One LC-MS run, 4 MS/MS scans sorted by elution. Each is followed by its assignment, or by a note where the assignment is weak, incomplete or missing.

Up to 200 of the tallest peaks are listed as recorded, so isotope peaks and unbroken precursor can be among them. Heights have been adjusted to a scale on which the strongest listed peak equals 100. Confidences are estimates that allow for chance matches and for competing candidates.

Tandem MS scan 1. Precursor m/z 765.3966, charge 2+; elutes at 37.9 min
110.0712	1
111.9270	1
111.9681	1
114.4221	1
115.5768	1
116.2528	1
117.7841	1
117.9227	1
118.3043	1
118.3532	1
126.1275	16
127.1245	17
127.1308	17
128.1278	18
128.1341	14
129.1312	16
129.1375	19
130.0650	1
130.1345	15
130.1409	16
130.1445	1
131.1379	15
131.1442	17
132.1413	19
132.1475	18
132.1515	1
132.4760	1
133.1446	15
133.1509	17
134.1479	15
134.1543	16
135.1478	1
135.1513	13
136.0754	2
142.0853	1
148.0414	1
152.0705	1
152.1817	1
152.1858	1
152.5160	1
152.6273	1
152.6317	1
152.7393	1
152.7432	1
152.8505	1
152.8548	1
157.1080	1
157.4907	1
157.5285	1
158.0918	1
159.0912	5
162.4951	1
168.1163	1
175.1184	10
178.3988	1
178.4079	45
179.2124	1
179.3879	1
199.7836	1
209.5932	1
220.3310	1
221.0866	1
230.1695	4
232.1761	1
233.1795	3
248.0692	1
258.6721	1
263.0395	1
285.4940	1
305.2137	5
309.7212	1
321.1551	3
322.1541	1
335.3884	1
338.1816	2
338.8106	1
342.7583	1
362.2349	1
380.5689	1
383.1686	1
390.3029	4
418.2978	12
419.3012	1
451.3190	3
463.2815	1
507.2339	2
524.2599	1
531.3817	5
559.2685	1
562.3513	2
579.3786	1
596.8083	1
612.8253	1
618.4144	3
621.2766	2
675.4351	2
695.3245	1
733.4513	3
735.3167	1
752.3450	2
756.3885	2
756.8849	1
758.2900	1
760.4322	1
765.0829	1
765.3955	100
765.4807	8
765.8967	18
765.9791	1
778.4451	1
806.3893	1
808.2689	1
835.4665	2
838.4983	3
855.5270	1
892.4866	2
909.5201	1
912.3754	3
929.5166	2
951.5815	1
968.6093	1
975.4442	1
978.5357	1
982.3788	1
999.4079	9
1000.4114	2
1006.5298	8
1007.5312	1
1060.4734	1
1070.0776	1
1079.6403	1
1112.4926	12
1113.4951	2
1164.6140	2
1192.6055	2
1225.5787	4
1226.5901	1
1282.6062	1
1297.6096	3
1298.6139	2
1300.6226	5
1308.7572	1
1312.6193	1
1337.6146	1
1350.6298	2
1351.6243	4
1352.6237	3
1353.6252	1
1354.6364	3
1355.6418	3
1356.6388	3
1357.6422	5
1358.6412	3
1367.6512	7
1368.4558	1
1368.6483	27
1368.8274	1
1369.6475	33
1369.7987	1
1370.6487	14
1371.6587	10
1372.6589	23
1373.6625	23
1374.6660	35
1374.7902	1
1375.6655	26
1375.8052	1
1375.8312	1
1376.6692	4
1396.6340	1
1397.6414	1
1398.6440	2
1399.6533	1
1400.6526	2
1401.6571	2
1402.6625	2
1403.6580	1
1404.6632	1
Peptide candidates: {"(+304.21)-LLSC(+57.02)GGNWYR": 0.99}
Peak assignments: 126.13 -> reporter, 127.12 -> reporter, 127.13 -> reporter, 128.13 -> reporter, 128.13 -> reporter, 129.13 -> reporter, 129.14 -> reporter, 130.13 -> reporter, 130.14 -> reporter, 130.14 -> reporter, 131.14 -> reporter, 131.14 -> reporter, 132.14 -> reporter, 132.15 -> reporter, 132.15 -> reporter, 133.14 -> reporter, 133.15 -> reporter, 134.15 -> reporter, 134.15 -> reporter, 135.15 -> reporter, 135.15 -> reporter, 136.08 -> immonium Y, 157.11 -> y(1)-H2O, 158.09 -> y(1)-NH3, 159.09 -> immonium W, 175.12 -> y(1), 305.21 -> whole tag, 321.16 -> y(2)-NH3, 338.18 -> y(2), 390.30 -> a(1), 418.30 -> b(1), 419.30 -> b(1) 13C, 507.23 -> y(3)-NH3, 524.26 -> y(3), 531.38 -> b(2), 618.41 -> b(3), 621.28 -> y(4)-NH3, 695.32 -> y(5), 735.32 -> y(6)-NH3, 752.35 -> y(6), 756.39 -> prec-H2O(2+), 756.88 -> prec-H2O(2+) 13C, 760.43 -> b(4)-H2O, 765.40 -> prec(2+), 765.90 -> prec(2+) 13C, 778.45 -> b(4), 835.47 -> b(5), 892.49 -> b(6), 912.38 -> y(7), 978.54 -> a(7), 982.38 -> y(8)-NH3, 999.41 -> y(8), 1000.41 -> y(8) 13C, 1006.53 -> b(7), 1007.53 -> b(7) 13C, 1112.49 -> y(9), 1113.50 -> y(9) 13C, 1164.61 -> a(8), 1192.61 -> b(8)

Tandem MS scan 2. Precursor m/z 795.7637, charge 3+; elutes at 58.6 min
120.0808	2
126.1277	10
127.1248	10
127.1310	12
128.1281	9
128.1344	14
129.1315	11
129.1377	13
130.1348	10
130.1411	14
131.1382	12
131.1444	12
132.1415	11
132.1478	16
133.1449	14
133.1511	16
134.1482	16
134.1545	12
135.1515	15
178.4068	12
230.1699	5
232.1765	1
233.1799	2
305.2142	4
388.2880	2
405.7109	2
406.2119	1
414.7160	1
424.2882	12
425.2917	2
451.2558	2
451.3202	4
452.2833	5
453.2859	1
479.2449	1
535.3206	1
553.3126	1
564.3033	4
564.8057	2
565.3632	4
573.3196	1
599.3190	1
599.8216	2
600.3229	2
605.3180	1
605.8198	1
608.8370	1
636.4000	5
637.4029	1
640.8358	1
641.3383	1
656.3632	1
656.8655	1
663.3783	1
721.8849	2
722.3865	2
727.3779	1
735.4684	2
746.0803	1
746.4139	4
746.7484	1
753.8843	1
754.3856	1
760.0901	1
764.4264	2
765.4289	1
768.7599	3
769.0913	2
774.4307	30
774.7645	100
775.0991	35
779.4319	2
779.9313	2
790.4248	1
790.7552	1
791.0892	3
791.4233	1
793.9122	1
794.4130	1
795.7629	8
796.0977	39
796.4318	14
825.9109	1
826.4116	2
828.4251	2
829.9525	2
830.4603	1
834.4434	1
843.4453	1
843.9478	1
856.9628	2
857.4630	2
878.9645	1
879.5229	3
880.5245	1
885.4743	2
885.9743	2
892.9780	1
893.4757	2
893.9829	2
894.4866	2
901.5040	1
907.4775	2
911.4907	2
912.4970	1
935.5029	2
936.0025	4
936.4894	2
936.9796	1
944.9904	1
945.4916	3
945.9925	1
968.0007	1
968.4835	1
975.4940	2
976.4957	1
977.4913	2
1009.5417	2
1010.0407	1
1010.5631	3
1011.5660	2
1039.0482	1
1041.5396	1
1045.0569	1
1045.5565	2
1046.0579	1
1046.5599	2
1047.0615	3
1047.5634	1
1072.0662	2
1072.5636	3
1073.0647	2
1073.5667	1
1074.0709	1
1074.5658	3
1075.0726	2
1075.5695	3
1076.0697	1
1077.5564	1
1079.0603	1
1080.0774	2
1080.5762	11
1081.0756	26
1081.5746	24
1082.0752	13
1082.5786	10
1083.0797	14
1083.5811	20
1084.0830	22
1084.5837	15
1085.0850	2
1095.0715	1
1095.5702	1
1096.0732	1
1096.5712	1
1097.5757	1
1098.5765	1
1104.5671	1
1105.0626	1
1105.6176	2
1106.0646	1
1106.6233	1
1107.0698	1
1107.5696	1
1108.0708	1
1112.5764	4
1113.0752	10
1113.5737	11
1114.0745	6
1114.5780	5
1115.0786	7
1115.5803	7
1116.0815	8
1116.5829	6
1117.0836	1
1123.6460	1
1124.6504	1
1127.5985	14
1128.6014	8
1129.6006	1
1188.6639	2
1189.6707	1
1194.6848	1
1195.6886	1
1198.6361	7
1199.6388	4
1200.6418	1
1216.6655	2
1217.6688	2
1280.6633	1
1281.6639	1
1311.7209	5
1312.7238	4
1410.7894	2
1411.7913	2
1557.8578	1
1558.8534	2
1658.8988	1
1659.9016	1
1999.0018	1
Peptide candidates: {"(+304.21)-FM(+15.99)QTFVLAPEGSVANK(+304.21) with a sodium ion in place of a proton (+21.982 Da) (unlocalised)": 0.90}
Peak assignments: 120.08 -> immonium F, 126.13 -> reporter, 127.12 -> reporter, 127.13 -> reporter, 128.13 -> reporter, 128.13 -> reporter, 129.13 -> reporter, 129.14 -> reporter, 130.13 -> reporter, 130.14 -> reporter, 131.14 -> reporter, 131.14 -> reporter, 132.14 -> reporter, 132.15 -> reporter, 133.14 -> reporter, 133.15 -> reporter, 134.15 -> reporter, 134.15 -> reporter, 135.15 -> reporter, 305.21 -> whole tag, 424.29 -> a(1), 425.29 -> a(1) 13C, 451.32 -> y(1), 452.28 -> b(1), 453.29 -> b(1) 13C, 535.32 -> b(2)-CH4SO, 564.30 -> y(8)(2+), 564.81 -> y(8)(2+) 13C, 565.36 -> y(2), 599.32 -> b(2), 599.82 -> y(9)(2+), 600.32 -> y(9)(2+) 13C, 636.40 -> y(3), 637.40 -> y(3) 13C, 656.36 -> y(10)(2+), 656.87 -> y(10)(2+) 13C, 663.38 -> b(3)-CH4SO, 727.38 -> b(3), 735.47 -> y(4), 764.43 -> b(4)-CH4SO, 765.43 -> b(4)-CH4SO 13C, 774.43 -> prec-CH4SO(3+), 779.43 -> y(12)(2+), 779.93 -> y(12)(2+) 13C, 795.76 -> prec(3+), 828.43 -> b(4), 829.95 -> y(13)(2+), 830.46 -> y(13)(2+) 13C, 879.52 -> y(6), 880.52 -> y(6) 13C, 885.47 -> y(14)-NH3(2+), 885.97 -> y(14)-NH3(2+) 13C, 911.49 -> b(5)-CH4SO, 912.50 -> b(5)-CH4SO 13C, 975.49 -> b(5), 976.50 -> b(5) 13C, 1010.56 -> b(6)-CH4SO, 1011.57 -> b(6)-CH4SO 13C, 1046.56 -> a(6), 1047.56 -> a(6) 13C, 1074.57 -> b(6), 1075.57 -> b(6) 13C, 1123.65 -> b(7)-CH4SO, 1124.65 -> b(7)-CH4SO 13C, 1127.60 -> y(8), 1128.60 -> y(8) 13C, 1129.60 -> y(8) 13C2, 1194.68 -> b(8)-CH4SO, 1195.69 -> b(8)-CH4SO 13C, 1198.64 -> y(9), 1199.64 -> y(9) 13C, 1200.64 -> y(9) 13C2, 1311.72 -> y(10), 1312.72 -> y(10) 13C, 1410.79 -> y(11), 1411.79 -> y(11) 13C, 1557.86 -> y(12), 1558.85 -> y(12) 13C, 1658.90 -> y(13), 1659.90 -> y(13) 13C

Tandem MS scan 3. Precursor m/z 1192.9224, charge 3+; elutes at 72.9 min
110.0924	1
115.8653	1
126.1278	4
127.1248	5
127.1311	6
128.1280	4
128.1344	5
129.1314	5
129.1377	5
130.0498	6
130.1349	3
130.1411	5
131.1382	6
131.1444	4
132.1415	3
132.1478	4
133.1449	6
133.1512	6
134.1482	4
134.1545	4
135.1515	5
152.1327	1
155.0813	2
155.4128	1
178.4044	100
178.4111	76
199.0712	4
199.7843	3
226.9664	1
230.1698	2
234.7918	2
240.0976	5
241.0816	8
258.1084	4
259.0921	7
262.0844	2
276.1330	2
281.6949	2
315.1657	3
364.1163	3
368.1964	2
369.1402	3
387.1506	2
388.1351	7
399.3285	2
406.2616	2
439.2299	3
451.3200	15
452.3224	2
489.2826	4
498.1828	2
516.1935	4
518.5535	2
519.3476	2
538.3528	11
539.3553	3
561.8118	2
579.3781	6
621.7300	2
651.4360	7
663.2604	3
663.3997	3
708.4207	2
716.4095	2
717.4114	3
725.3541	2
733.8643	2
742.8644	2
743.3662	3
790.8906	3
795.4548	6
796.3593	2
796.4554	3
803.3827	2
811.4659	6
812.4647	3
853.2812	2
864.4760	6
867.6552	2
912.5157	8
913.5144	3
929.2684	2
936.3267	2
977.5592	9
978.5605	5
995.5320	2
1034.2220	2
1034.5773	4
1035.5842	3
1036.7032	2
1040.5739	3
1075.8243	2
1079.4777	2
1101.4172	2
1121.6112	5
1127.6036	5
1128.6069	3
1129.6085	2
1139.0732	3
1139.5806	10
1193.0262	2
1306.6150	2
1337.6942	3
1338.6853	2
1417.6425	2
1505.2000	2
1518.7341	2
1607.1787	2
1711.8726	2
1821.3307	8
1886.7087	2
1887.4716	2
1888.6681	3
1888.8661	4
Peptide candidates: {"(+304.21)-TLGSSNLGSSEM(+15.99)LLSEMTC(+57.02)ESQTC(+57.02)LSK(+304.21) picked at isotope +2": 0.85, "none of these": 0.15}
Peak assignments: 126.13 -> reporter, 127.12 -> reporter, 127.13 -> reporter, 128.13 -> reporter, 128.13 -> reporter, 129.13 -> reporter, 129.14 -> reporter, 130.13 -> reporter, 130.14 -> reporter, 131.14 -> reporter, 131.14 -> reporter, 132.14 -> reporter, 132.15 -> reporter, 133.14 -> reporter, 133.15 -> reporter, 134.15 -> reporter, 134.15 -> reporter, 135.15 -> reporter, 406.26 -> b(1), 451.32 -> y(1), 452.32 -> y(1) 13C, 519.35 -> b(2), 538.35 -> y(2), 539.36 -> y(2) 13C, 651.44 -> y(3), 663.40 -> b(4), 811.47 -> y(4), 812.46 -> y(4) 13C, 864.48 -> b(6), 912.52 -> y(5), 913.51 -> y(5) 13C, 977.56 -> b(7), 978.56 -> b(7) 13C, 1034.58 -> b(8), 1035.58 -> b(8) 13C, 1040.57 -> y(6), 1121.61 -> b(9), 1127.60 -> y(7), 1128.61 -> y(7) 13C, 1129.61 -> y(7) 13C2, 1337.69 -> b(11)

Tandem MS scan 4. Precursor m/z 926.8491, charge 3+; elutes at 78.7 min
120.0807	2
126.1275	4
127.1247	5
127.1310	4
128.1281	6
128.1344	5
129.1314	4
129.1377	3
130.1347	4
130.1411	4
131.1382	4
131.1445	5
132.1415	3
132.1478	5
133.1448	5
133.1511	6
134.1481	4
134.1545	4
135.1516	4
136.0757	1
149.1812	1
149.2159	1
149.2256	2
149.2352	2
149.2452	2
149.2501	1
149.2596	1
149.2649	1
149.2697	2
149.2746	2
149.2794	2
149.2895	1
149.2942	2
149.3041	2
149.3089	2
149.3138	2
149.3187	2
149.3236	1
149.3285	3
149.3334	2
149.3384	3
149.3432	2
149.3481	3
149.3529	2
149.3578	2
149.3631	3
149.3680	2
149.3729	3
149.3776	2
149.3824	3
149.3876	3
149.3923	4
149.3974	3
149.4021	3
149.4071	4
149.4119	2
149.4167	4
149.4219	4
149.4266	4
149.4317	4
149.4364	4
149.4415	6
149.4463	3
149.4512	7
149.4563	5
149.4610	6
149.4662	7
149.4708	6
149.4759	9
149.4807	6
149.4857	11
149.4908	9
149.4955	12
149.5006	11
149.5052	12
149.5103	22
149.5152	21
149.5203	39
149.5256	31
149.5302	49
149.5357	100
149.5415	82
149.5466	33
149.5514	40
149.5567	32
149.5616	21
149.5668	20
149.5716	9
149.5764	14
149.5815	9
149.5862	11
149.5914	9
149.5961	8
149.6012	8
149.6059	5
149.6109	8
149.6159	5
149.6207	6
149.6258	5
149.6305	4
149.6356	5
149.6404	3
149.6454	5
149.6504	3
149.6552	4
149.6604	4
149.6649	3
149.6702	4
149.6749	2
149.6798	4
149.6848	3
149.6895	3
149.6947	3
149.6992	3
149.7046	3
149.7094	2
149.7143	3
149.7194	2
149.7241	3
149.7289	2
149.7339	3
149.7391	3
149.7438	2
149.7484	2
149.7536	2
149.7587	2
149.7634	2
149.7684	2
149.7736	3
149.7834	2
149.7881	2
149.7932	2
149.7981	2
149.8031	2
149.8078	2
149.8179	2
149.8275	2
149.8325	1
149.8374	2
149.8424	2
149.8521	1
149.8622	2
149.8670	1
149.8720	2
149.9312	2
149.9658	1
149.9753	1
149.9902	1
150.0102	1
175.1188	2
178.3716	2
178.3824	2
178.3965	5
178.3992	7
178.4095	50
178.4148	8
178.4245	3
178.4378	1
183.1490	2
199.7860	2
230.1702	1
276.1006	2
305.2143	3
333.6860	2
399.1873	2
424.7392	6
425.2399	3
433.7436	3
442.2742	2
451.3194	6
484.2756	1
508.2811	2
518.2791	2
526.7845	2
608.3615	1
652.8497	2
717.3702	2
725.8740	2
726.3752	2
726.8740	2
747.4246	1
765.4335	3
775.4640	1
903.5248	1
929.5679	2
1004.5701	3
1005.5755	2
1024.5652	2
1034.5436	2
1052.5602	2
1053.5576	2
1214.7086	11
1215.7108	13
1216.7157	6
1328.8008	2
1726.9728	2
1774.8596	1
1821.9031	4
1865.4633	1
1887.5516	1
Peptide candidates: {"(+304.21)-HHSVTWPATELPITQLTSSIVR picked at isotope +1": 0.45, "none of these": 0.55}
Peak assignments: 126.13 -> reporter, 127.12 -> reporter, 127.13 -> reporter, 128.13 -> reporter, 128.13 -> reporter, 129.13 -> reporter, 129.14 -> reporter, 130.13 -> reporter, 130.14 -> reporter, 131.14 -> reporter, 131.14 -> reporter, 132.14 -> reporter, 132.15 -> reporter, 133.14 -> reporter, 133.15 -> reporter, 134.15 -> reporter, 134.15 -> reporter, 135.15 -> reporter, 175.12 -> y(1), 305.21 -> whole tag, 333.69 -> b(3)(2+), 424.74 -> b(5)-H2O(2+), 425.24 -> b(5)-H2O(2+) 13C, 433.74 -> b(5)(2+), 442.27 -> b(1), 526.78 -> b(6)(2+), 725.87 -> b(10)(2+), 726.38 -> b(10)(2+) 13C, 726.87 -> b(10)(2+) 13C2, 747.42 -> b(4)-H2O, 765.43 -> b(4), 775.46 -> y(7), 903.52 -> y(8), 1004.57 -> y(9), 1005.58 -> y(9) 13C, 1024.57 -> a(6), 1034.54 -> b(6)-H2O, 1052.56 -> b(6), 1053.56 -> b(6) 13C, 1214.71 -> y(11), 1215.71 -> y(11) 13C, 1216.72 -> y(11) 13C2

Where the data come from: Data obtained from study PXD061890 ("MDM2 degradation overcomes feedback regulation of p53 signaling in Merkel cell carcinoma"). In terms of species, the sample is from Homo sapiens. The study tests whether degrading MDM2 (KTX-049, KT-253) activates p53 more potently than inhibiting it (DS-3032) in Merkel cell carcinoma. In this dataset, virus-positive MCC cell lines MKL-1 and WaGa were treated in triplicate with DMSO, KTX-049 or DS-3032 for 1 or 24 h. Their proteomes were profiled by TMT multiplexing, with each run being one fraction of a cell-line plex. Proteolytic enzyme: trypsin. Instrument = Orbitrap Fusion Lumos; fragmentation = HCD.